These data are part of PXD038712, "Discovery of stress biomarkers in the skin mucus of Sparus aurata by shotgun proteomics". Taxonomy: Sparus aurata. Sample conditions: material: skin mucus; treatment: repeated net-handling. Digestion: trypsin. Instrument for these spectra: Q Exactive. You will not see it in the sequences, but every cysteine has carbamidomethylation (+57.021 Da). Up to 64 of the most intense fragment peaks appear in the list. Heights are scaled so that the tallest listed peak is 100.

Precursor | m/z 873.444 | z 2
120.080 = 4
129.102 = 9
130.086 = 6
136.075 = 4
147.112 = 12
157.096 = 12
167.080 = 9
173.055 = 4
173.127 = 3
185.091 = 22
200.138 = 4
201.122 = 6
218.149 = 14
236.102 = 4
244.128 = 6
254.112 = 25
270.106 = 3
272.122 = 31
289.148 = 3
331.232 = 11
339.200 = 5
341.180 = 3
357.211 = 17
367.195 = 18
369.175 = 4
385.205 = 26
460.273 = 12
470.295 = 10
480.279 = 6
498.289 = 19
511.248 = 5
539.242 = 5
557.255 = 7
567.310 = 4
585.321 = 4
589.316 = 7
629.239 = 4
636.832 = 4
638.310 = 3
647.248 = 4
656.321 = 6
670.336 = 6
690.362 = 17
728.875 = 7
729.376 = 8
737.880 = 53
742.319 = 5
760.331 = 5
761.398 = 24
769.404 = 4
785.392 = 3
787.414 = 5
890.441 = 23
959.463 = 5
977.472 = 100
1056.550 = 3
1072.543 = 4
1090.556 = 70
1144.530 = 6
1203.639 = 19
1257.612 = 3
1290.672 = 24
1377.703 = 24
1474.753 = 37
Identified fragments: y1 147.11, y2 218.15, y3 331.23, y4 460.27, y5 589.32, y6 690.36, y7 761.40, y8 890.44, y9 977.47, y10 1090.56, y11 1203.64, y12 1290.67, y13 1377.70, y14 1474.75, y14++ 737.88, y15++ 787.41, b2 173.06, b3 272.12, b4 369.18, b7 656.32, b8 769.40, y1-H2O 129.10, y1-NH3 130.09, y2-H2O 200.14, y2-NH3 201.12, y9-H2O 959.46, y10-H2O 1072.54, y12-H2O++ 636.83, y14-H2O++ 728.88, b3-H2O 254.11, b7-H2O 638.31, a3 244.13, a4 341.18, internal PS-CO 157.10, internal PS-H2O 167.08, internal PS 185.09, internal PSSL 385.21, internal PSSLL 498.29, internal PSSLLS 585.32, y14-H2O++ 13C 729.38
Top candidate: GDVPSSLLSEATEELAK (confidence 99%)
Elemental formula: C74H124N18O30; Theoretical neutral mass: 1744.8731 Da; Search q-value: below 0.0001; Stretches of unproven order: G1-D2